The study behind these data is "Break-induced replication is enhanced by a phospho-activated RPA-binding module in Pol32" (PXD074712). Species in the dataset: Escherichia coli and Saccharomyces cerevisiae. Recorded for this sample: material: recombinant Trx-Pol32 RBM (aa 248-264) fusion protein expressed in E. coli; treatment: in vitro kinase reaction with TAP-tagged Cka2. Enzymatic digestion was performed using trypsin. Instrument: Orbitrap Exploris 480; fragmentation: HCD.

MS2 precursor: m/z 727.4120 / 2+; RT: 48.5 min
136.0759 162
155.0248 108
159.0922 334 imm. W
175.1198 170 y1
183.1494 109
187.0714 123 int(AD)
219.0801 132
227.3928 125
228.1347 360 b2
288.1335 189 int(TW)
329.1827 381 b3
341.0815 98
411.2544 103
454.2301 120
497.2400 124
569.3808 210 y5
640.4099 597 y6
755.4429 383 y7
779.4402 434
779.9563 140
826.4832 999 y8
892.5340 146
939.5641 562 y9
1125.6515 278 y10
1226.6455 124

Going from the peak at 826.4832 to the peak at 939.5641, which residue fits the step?
The gap is 113.0809, which matches leucine or isoleucine (L/I), residue mass 113.0841.

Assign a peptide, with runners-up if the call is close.
LNTWIADAPIALR
Estimated probability: 0.99
Lower-ranked matches: none close

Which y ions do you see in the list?
y1, y5, y6, y7, y8, y9 and y10.

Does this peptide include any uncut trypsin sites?
No.

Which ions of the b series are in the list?
b2 and b3.

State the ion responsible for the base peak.
Identity of m/z 826.4832: y8 - the last 8 residues (ADAPIALR), charge 1+.